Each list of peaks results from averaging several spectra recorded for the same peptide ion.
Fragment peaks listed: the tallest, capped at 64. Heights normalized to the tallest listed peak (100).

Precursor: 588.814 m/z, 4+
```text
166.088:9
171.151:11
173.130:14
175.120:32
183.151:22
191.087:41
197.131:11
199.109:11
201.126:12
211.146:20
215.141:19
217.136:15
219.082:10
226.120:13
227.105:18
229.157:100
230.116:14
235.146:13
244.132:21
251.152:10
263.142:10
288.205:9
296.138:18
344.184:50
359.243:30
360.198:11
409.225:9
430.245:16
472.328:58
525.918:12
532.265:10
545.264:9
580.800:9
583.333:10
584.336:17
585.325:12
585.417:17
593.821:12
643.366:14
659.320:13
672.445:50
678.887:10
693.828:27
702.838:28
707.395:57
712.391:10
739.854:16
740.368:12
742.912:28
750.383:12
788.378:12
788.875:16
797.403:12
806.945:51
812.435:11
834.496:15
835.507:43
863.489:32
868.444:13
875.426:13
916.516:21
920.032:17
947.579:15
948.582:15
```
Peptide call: SMTGHLLGAAGAVESIYSILALR + a sodium ion in place of a proton (+21.982 Da) (site open)
Posterior probability: 0.99
Source protein: 3-oxoacyl-[acyl-carrier-protein] synthase 2 (fabF, P0AAI5) | Residues: 337-359 | Protein's organism: Escherichia coli
Fragment ions:
y4+	472.33
y13++	707.40
y16++	806.95
y6+	672.45
y7+	835.51
a2+	191.09
y1+	175.12
y17++	863.49
y3+	359.24
y14++	742.91
b15++	702.84
b15-H2O++	693.83
int(TGH)	296.14
y18++	920.03
y5+	585.42
y11++	643.37
int(SI-CO)	173.13
b9+	868.44
b14++	659.32
b18-H2O++	875.43
b8+	797.40
int(SI)	201.13
b16-H2O++	750.38
y10-NH3++	585.33
b2+	219.08
y12++	678.89
int(HL)	251.15
int(TGHL)	409.23
y2+	288.21

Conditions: Derived from Escherichia coli. The experiment used HCD for fragmentation.